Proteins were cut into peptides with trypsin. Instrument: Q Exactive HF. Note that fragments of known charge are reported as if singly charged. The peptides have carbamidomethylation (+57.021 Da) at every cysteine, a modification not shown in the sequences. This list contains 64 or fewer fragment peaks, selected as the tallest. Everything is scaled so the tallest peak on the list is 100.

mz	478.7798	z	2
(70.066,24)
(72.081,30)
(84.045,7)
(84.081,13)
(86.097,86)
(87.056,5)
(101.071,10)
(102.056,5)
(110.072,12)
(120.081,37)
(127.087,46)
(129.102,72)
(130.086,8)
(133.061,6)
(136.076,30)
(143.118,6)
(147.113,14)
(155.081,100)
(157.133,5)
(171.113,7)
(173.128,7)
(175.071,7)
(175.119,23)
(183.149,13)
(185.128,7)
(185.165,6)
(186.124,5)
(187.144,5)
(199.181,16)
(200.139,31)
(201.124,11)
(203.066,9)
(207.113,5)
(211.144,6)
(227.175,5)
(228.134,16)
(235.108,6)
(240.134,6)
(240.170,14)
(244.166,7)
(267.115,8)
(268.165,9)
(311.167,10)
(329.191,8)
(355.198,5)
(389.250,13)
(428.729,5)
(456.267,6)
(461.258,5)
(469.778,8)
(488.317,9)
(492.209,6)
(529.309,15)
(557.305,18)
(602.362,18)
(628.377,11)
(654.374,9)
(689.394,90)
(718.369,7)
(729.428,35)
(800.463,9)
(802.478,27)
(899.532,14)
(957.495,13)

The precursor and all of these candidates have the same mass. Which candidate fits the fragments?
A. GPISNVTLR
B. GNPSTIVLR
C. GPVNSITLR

The peptide is GPISNVTLR (A).

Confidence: confident, 99%
Fragment matches: 155.081: b2, 689.394: y6, 86.097: imm. L/I, 127.087: a2, 72.081: imm. V, 802.478: y7, 70.066: imm. P, 175.119: y1, 602.362: y5, 899.532: y8, 240.170: a3, 389.250: y3, 183.149: internal PI-CO, 201.124: internal IS, 488.317: y4, 268.165: b3, 469.778: p-H2O++, 173.128: internal IS-CO, 211.144: internal PI, 87.056: imm. N, 355.198: b4